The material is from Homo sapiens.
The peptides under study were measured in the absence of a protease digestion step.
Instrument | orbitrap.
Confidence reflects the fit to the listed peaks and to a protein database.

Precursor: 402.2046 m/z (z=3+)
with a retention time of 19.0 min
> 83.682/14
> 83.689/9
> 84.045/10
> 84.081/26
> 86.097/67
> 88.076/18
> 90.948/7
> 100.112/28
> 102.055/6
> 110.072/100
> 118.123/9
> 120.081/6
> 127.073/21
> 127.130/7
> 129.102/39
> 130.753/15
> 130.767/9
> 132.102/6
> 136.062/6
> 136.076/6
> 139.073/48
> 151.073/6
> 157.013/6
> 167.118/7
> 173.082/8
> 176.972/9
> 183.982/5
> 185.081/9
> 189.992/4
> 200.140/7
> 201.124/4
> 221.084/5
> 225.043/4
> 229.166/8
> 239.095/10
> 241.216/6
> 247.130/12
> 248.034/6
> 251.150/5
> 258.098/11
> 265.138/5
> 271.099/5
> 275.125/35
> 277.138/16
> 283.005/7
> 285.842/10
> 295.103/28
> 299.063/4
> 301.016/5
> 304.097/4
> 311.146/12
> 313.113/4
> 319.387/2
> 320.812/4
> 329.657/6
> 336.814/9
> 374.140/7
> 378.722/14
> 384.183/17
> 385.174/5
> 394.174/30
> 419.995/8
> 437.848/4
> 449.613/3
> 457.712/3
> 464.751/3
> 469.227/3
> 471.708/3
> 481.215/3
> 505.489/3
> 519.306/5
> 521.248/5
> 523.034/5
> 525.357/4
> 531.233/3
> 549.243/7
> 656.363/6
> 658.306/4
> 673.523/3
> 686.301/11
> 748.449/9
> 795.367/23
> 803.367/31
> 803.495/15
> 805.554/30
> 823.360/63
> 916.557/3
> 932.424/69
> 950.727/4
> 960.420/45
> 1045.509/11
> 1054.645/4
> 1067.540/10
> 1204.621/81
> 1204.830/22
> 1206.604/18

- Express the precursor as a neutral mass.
  1203.592 Da, calculated as (m/z − 1.00728) × 3.

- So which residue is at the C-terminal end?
  Leucine or isoleucine [L/I].

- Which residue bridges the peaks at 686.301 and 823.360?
  The step is 137.059; histidine (H) has residue mass 137.059 and matches it.

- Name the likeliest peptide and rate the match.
  HHHHHHHLL
ID confidence: 99%

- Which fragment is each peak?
  132.102 y1
519.306 y4
656.363 y5
1067.540 y8
275.125 b2
549.243 b4
686.301 b5
823.360 b6
960.420 b7
394.174 b3-H2O
531.233 b4-H2O
471.708 b7-H2O²⁺
247.130 a2
521.248 a4
658.306 a5
795.367 a6
932.424 a7
86.097 imm L/I
110.072 imm H